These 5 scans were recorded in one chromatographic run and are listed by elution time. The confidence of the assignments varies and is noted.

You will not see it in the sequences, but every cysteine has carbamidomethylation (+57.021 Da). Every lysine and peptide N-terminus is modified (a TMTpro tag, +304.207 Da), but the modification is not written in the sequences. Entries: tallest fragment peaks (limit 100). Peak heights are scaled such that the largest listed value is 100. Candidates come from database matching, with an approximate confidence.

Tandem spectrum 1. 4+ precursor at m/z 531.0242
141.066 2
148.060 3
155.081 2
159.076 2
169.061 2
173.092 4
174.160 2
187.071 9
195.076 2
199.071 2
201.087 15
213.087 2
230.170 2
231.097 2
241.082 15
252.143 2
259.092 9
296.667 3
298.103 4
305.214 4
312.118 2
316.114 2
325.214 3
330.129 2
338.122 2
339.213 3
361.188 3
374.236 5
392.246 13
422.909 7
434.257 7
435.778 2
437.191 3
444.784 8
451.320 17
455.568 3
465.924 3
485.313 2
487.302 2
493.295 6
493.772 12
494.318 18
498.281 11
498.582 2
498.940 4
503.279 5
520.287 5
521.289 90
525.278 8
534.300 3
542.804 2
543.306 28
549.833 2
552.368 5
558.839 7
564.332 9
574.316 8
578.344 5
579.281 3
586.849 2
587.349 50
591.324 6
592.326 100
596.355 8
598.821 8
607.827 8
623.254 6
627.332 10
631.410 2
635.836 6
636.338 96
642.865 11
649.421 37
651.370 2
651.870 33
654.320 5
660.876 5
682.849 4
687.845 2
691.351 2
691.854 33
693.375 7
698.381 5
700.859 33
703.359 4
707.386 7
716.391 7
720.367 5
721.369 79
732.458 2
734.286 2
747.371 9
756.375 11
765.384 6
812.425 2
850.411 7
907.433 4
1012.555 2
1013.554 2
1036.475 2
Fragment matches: none
Best hit: unidentified
Measured neutral mass: 2120.068 Da

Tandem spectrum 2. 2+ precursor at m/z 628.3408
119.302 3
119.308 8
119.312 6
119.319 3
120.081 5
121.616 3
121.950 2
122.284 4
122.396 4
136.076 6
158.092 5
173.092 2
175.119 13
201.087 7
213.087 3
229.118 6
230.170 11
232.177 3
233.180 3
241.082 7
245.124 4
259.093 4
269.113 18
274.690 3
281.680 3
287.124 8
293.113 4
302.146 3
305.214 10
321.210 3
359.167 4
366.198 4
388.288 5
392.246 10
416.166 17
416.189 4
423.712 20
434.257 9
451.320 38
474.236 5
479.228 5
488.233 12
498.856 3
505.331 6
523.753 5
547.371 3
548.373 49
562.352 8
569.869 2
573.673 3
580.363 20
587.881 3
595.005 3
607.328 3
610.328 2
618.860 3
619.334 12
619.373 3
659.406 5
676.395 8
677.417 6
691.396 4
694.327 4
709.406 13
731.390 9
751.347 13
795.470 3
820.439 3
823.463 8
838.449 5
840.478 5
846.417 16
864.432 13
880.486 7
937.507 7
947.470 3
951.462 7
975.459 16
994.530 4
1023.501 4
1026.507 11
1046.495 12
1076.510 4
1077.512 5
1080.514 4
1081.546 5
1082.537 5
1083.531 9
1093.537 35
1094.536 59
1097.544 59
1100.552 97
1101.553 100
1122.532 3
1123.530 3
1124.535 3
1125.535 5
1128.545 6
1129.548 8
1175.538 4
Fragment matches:
- y1, 175.119
- y5, 694.327
- y6, 751.347
- y7, 864.432
- b1, 392.246
- b2, 505.331
- b3, 562.352
- b6, 994.530
- b7, 1081.546
- y1-NH3, 158.092
- y2-NH3, 245.124
- y7-H2O, 846.417
- y7-H2O²⁺, 423.712
- prec-H2O²⁺, 619.334
- cleaved tag, 305.214
Best hit: SLGWM(ox)VSR (prob. 90%)
Chemical formula: C49[13C]7H91N13[15N]2O15S | Share of listed intensity explained: 14% | Protein's organism: Mus musculus | Measured neutral mass: 1254.667 Da | Order not shown by the fragments: W4-V6

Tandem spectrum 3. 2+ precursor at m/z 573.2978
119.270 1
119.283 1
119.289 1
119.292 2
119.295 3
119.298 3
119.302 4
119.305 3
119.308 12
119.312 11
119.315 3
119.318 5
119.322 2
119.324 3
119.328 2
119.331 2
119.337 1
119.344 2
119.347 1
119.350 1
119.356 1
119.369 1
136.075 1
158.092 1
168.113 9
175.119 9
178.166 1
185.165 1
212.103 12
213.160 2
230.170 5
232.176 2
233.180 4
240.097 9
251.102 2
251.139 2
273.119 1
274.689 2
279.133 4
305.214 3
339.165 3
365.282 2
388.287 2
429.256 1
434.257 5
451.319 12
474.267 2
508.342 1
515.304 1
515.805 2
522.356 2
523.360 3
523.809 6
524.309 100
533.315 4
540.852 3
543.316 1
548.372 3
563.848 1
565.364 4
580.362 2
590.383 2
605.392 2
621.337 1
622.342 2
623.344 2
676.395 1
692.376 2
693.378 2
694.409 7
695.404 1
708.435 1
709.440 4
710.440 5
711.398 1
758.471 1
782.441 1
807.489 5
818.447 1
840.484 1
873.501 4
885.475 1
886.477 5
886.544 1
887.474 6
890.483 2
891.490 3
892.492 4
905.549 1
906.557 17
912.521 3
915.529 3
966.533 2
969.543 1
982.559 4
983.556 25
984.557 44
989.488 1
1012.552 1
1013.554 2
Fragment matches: none
Best hit: no confident match
Measured neutral mass: 1144.581 Da

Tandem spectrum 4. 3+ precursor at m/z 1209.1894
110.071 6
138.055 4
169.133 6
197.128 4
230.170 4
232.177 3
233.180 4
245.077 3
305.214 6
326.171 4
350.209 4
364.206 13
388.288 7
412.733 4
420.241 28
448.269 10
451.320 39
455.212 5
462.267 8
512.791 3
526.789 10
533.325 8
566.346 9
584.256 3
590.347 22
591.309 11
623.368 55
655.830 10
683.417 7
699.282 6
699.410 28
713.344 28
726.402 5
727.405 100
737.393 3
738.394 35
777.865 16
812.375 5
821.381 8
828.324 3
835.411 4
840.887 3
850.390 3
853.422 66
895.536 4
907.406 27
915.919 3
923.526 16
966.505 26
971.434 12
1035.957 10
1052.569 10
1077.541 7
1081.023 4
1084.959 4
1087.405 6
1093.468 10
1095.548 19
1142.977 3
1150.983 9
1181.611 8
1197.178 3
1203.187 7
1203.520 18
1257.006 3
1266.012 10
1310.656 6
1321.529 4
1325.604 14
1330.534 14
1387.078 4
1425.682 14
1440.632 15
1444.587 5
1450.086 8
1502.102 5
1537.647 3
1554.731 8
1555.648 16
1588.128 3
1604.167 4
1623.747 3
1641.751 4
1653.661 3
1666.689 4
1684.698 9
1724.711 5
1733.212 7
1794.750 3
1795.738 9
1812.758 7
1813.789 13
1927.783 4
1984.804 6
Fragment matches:
- y1, 451.320
- y2, 566.346
- y3, 623.368
- y4, 738.394
- y5, 853.422
- y6, 966.505
- y7, 1095.548
- y9, 1325.604
- y10, 1440.632
- y11, 1555.648
- y12, 1684.698
- y13, 1812.758
- y14, 1927.783
- y15, 1984.804
- y23²⁺, 1450.086
- b1, 420.241
- b2, 533.325
- b3, 590.347
- b4, 727.405
- b4²⁺, 364.206
- b5²⁺, 412.733
- b6, 923.526
- b6²⁺, 462.267
- b7, 1052.569
- b7²⁺, 526.789
- b8, 1181.611
- b8²⁺, 591.309
- b9, 1310.656
- b9²⁺, 655.830
- b10, 1425.682
- b10²⁺, 713.344
- b11, 1554.731
- b11²⁺, 777.865
- b12, 1641.751
- b12²⁺, 821.381
- b14, 1813.789
- b14²⁺, 907.406
- b15²⁺, 971.434
- b16²⁺, 1035.957
- b17²⁺, 1093.468
- b18²⁺, 1150.983
- b20²⁺, 1266.012
- b21²⁺, 1330.534
- b22²⁺, 1387.078
- b23²⁺, 1444.587
- b24²⁺, 1502.102
- b26²⁺, 1588.128
- y5-H2O, 835.411
- y7-H2O, 1077.541
- y11-H2O, 1537.647
- y12-H2O, 1666.689
- y13-H2O, 1794.750
- y13-NH3, 1795.738
- b12-H2O, 1623.747
- b12-H2O²⁺, 812.375
- b13-H2O²⁺, 840.887
- b17-NH3²⁺, 1084.959
- b20-H2O²⁺, 1257.006
- b21-H2O²⁺, 1321.529
- a4, 699.410
- a6, 895.536
- prec-H2O³⁺, 1203.187
- prec-NH3³⁺, 1203.520
- int PV-CO, 169.133
- int PV, 197.128
- int ED, 245.077
- int PVE, 326.171
- int PVEE, 455.212
- int PVEEE, 584.256
- int PVEEED, 699.282
- imm H, 110.071
- cleaved tag, 305.214
Best hit: DLGHPVEEEDESGDQEDDDDEIDDGDK (prob. 99%)
Chemical formula: C134[13C]14H223N33[15N]4O68 | Share of listed intensity explained: 91% | Protein's organism: Mus musculus | Measured neutral mass: 3624.546 Da | Order not shown by the fragments: none

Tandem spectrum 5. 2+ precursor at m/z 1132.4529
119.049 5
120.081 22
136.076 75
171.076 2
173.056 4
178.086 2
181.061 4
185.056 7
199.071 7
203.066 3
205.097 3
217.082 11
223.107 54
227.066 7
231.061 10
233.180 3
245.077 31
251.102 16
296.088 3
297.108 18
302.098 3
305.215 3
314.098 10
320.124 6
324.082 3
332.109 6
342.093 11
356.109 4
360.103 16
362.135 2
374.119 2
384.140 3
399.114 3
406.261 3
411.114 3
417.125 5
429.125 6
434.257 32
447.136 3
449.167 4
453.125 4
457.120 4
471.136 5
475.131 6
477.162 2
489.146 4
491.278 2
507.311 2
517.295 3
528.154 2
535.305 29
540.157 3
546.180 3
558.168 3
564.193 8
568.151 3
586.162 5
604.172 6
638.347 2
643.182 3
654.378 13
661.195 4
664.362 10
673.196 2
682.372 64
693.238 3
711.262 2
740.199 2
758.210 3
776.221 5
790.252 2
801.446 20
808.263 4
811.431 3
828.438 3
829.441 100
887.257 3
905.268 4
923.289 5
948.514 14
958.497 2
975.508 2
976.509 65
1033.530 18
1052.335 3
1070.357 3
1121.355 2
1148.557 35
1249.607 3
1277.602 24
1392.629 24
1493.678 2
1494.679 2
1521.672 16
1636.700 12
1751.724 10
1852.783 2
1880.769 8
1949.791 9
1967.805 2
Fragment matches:
- y2, 297.108
- y3, 384.140
- b1, 434.257
- b2, 535.305
- b3, 682.372
- b4, 829.441
- b5, 976.509
- b6, 1033.530
- b7, 1148.557
- b8, 1277.602
- b9, 1392.629
- b10, 1521.672
- b11, 1636.700
- b12, 1751.724
- b13, 1880.769
- b14, 1967.805
- b2-H2O, 517.295
- b3-H2O, 664.362
- b4-H2O, 811.431
- b5-H2O, 958.497
- b14-H2O, 1949.791
- a1, 406.261
- a2, 507.311
- a3, 654.378
- a4, 801.446
- a5, 948.514
- a8, 1249.607
- a10, 1493.678
- a13, 1852.783
- int GD, 173.056
- int ES-H2O, 199.071
- int DD-CO, 203.066
- int FG, 205.097
- int ES, 217.082
- int SY-CO, 223.107
- int DE-H2O, 227.066
- int DD, 231.061
- int DE, 245.077
- int SY, 251.102
- int GDE, 302.098
- int DES-H2O, 314.098
- int FGD, 320.124
- int DES, 332.109
- int DED-H2O, 342.093
- int EDE-H2O, 356.109
- int DED, 360.103
- int EDE, 374.119
- int GDED, 417.125
- int DDES, 447.136
- int FGDE, 449.167
- int DEDD, 475.131
- int DEDE, 489.146
- imm F, 120.081
- imm Y, 136.076
- cleaved tag, 305.215
- a10 iso1, 1494.679
Best hit: ETFFFGDEDEDDESYD (prob. 99%)
Chemical formula: C93[13C]7H131N17[15N]2O41 | Share of listed intensity explained: 85% | Protein's organism: Mus musculus | Measured neutral mass: 2262.891 Da | Order not shown by the fragments: Y15-D16

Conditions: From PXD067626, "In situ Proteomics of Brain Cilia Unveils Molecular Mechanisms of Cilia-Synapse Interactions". Organism(s): Mus musculus. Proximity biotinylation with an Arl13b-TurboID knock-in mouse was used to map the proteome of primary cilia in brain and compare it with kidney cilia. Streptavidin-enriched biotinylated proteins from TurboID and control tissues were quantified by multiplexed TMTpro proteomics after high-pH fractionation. Recorded for this sample: extract: streptavidin-enriched biotinylated proteins. The enzyme used for digestion was trypsin. The fragmentation method was HCD.